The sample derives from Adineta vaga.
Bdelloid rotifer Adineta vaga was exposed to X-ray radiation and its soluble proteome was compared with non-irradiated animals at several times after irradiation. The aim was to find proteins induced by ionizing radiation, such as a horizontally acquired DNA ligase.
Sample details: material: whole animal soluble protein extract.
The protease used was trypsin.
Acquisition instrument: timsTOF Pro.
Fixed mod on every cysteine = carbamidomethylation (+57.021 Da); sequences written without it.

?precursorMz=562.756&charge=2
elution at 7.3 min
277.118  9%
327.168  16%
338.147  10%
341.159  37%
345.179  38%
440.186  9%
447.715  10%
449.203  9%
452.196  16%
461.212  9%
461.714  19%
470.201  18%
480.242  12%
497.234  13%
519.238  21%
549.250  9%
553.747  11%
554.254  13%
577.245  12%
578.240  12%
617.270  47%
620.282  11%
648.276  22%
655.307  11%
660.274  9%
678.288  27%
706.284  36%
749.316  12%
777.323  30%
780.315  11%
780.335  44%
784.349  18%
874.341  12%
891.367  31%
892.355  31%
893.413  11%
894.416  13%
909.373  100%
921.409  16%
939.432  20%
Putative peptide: SKEYFEHAN [99%]
Modified residues: none | Elemental formula: C50H69N13O17 | Neutral mass: 1123.497 Da | Stretches of unproven order: A8-N9
Peak labels: int. FE 277.12 | b3-H2O 327.17 | int. EHA 338.15 | y3 341.16 | b3 345.18 | int. EYF 440.19 | y4-H2O 452.20 | b7++ 461.21 | y4 470.20 | y8++ 519.24 | parent-H2O++ 553.75 | int. YFEH 577.25 | y5 617.27 | b5 655.31 | y6 780.34 | b6 784.35 | y7-H2O 891.37 | y7-NH3 892.36 | a7 893.41 | y7 909.37 | b7 921.41